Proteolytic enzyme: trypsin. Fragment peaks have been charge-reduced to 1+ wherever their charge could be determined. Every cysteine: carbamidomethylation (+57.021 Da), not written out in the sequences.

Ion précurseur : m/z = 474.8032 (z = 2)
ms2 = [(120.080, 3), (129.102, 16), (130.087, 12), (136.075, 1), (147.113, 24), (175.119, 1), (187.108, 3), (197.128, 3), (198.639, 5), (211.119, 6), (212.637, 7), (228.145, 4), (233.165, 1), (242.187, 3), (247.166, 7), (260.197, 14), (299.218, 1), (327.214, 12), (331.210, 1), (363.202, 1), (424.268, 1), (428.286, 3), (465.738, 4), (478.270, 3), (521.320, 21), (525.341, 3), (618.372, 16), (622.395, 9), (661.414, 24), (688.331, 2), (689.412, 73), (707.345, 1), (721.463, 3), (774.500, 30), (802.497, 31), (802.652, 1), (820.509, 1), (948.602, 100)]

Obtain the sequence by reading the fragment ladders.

Precursor neutral mass is 947.592 Da (m/z 474.8032, charge state 2+).

The y series is read from the C-terminus and starts from water plus a proton (19.018):
y1 147.113: +128.095 = K
y2 260.197: +113.084 = L/I
y4 428.286: +168.089 = perhaps A + P (order unknown)
y5 525.341: +97.055 = P
y6 622.395: +97.054 = P
y7 721.463: +99.068 = V
MH+ - last y ion: 227.14 = perhaps A + R, or L/I + N, or Q + V (order unknown)

The b-ion series, read from the N-terminus, with a start of 1.007 (one proton):
b2 228.145: +227.138 = perhaps A + R, or L/I + N, or Q + V (order unknown)
b3 327.214: +99.069 = V
b4 424.268: +97.054 = P
b5 521.320: +97.052 = P
b6 618.372: +97.052 = P
b7 689.412: +71.040 = A
b8 802.497: +113.085 = L/I
Between the last b ion and the whole peptide (MH+ - H2O): 128.09 = K

From these steps alone: {227.138}VPPPALK. L = Leu or Ile.

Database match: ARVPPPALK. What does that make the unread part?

227.138: AR, 227.138 by calculation
The whole peptide comes to 947.592 Da, against 947.592 measured.

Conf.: confident, 99%
Ions assigned: y_1 at 147.113, y_2 at 260.197, y_4 at 428.286, y_5 at 525.341, y_6 at 622.395, y_7 at 721.463, b_2 at 228.145, b_3 at 327.214, b_4 at 424.268, b_4++ at 212.637, b_5 at 521.320, b_6 at 618.372, b_7 at 689.412, b_8 at 802.497, y_1-H2O at 129.102, y_1-NH3 at 130.087, y_2-H2O at 242.187, b_2-NH3 at 211.119, a_3 at 299.218, a_7 at 661.414, a_8 at 774.500, prec at 948.602, internal VP at 197.128, internal PPPA at 363.202